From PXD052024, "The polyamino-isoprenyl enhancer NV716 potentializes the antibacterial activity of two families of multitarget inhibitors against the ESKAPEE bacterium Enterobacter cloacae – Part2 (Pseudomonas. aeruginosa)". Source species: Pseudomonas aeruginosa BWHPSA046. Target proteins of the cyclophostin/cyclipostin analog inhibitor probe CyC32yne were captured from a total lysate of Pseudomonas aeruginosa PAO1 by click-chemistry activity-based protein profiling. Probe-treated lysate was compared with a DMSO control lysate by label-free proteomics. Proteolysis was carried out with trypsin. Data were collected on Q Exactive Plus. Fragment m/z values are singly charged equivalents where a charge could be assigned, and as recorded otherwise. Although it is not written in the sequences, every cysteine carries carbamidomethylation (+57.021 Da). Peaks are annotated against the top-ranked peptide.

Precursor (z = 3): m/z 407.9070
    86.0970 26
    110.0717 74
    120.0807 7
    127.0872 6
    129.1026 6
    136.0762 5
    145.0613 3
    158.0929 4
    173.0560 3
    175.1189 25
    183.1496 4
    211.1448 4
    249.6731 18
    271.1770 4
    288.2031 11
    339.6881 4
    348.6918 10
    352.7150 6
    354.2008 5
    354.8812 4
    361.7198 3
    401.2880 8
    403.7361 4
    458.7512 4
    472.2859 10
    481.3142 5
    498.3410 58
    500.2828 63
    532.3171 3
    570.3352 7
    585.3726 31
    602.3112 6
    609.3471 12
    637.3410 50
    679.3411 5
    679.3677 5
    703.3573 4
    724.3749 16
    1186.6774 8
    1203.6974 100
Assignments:
* 175.1189 = y1
* 288.2031 = y2
* 401.2880 = y3
* 498.3410 = y4
* 249.6731 = y4^2
* 585.3726 = y5
* 361.7198 = y6^2
* 500.2828 = b4
* 637.3410 = b5
* 724.3749 = b6
* 158.0929 = y1-17
* 271.1770 = y2-17
* 481.3142 = y4-17
* 352.7150 = y6-18^2
* 127.0872 = b2-17^2
* 458.7512 = b8-18^2
* 472.2859 = a4
* 609.3471 = a5
* 183.1496 = PL-28 internal
* 211.1448 = PL internal
* 86.0970 = immonium L/I
* 110.0717 = immonium H
Assignment: RLTEHSPLLR (confident)
Calculated mass: 1220.6990 Da | Precursor error: +0.2 ppm | Intensity explained: 70% | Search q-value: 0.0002 | Protein: Phosphate acetyltransferase (pta, Q9I5A5) | Location: 192-201